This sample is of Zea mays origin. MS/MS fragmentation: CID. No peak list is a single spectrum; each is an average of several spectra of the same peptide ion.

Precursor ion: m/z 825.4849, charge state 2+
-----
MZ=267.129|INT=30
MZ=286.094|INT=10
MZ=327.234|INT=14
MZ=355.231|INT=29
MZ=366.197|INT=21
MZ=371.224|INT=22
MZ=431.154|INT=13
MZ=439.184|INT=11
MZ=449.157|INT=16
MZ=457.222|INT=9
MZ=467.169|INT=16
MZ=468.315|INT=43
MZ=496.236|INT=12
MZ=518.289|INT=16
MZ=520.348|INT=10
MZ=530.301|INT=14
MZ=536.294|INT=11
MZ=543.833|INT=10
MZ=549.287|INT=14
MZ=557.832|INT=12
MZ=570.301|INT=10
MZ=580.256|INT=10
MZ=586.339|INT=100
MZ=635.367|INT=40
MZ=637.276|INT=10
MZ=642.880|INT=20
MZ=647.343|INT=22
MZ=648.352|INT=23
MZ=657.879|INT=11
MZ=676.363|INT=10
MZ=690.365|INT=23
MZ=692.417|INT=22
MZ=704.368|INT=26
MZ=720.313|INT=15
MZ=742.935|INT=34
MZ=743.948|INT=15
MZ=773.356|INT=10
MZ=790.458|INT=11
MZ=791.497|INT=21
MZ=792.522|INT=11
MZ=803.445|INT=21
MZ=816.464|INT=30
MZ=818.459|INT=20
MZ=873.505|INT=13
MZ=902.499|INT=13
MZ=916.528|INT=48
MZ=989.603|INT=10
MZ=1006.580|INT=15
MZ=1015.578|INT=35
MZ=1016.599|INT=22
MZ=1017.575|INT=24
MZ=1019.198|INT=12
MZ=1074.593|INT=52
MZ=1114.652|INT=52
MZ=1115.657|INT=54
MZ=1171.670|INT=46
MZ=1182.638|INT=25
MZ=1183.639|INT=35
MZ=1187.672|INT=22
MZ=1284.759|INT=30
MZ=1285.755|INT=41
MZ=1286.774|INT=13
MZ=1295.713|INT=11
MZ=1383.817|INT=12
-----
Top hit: AVALLPEHALVGLVTF (prob. 99%)
Bonds covered: 9 of 15 | Order taken from the database: A1-L4, P6-A9
Explained peaks: 267.129 y2 | 366.197 y3 | 536.294 y5 | 635.367 y6 | 1182.638 y11 | 1295.713 y12 | 648.352 y12++ | 355.231 b4 | 468.315 b5 | 902.499 b9 | 1015.578 b10 | 1114.652 b11 | 557.832 b11++ | 1171.670 b12 | 586.339 b12++ | 1284.759 b13 | 642.880 b13++ | 1383.817 b14 | 692.417 b14++ | 742.935 b15++ | 518.289 y5-H2O | 327.234 a4 | 816.464 precursor-H2O++ | 371.224 internal GLVT | 647.343 internal PEHALV | 1016.599 b10 isotope | 1115.657 b11 isotope | 1183.639 y11 isotope | 1285.755 b13 isotope | 1286.774 b13 2nd isotope